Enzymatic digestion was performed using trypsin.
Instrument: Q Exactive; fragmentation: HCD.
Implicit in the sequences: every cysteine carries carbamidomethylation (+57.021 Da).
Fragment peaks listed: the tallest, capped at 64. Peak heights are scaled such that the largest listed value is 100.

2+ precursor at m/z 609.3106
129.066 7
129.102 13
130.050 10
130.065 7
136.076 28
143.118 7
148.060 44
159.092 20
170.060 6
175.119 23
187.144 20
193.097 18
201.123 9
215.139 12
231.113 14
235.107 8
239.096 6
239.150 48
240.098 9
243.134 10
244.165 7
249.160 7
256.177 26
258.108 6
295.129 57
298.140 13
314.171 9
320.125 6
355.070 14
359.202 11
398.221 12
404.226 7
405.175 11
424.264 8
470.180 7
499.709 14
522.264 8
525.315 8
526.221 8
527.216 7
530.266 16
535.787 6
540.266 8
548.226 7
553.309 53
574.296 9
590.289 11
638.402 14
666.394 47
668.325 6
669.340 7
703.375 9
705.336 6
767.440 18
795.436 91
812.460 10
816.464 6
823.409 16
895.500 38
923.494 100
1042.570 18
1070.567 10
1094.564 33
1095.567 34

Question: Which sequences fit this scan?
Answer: VRPAELEQFE
ID confidence: 99%

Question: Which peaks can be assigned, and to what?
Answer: b8 923.49, b7 795.44, y2 295.13, b5 553.31, b2-NH3 239.15, b6 666.39, y1 148.06, a8 895.50, b2 256.18, a7 767.44, a9 1042.57, a6 638.40, internal PAE 298.14, b7²⁺ 398.22, internal EL-CO 215.14, y3-H2O 405.18, y1-H2O 130.05, internal EL 243.13, b9 1070.57, internal EQ-H2O 240.10, internal AEL 314.17, a5 525.32, b4 424.26, internal PAELE 540.27, b9²⁺ 535.79, internal EQ 258.11, internal PAELEQ 668.33

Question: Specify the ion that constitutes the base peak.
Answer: You are looking at b8 at m/z 923.494, which corresponds to the first 8 residues (VRPAELEQ), charge 1+.

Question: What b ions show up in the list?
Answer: b2, b4, b5, b6, b7, b8 and b9.